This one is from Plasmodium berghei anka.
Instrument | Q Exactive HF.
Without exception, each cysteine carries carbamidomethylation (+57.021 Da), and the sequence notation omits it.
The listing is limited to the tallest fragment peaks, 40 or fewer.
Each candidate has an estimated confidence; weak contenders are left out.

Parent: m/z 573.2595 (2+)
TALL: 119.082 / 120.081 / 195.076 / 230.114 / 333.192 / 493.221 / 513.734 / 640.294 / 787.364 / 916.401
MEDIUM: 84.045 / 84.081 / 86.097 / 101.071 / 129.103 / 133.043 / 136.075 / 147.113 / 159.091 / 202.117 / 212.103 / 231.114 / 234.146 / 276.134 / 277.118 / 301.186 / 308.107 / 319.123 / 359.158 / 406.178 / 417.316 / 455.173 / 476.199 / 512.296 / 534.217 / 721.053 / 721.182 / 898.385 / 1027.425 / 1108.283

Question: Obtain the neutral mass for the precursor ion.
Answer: Taking the proton mass 1.00728 off the m/z and then multiplying by 2 gives 1144.504 Da.

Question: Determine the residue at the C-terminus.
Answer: Lysine, written K.

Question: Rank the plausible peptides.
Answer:
1) TQEFFCWK - very high

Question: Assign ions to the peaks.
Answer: 147.113 is y1, 333.192 is y2, 493.221 is y3, 640.294 is y4, 787.364 is y5, 916.401 is y6, 230.114 is b2, 359.158 is b3, 129.103 is y1-H2O, 476.199 is y3-NH3, 898.385 is y6-H2O, 1027.425 is y7-NH3, 513.734 is y7-H2O²⁺, 212.103 is b2-H2O, 202.117 is a2, 277.118 is int EF, 308.107 is int FC, 455.173 is int FFC, 84.045 is imm. E-H2O, 84.081 is imm. K-NH3, 101.071 is imm. Q, 120.081 is imm. F, 133.043 is imm. C(cam), 159.091 is imm. W, 231.114 is b2+i

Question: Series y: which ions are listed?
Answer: y1, y2, y3, y4, y5 and y6.

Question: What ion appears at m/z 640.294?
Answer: Ion y4 is the peak at m/z 640.294: the last 4 residues (FCWK), charge 1+.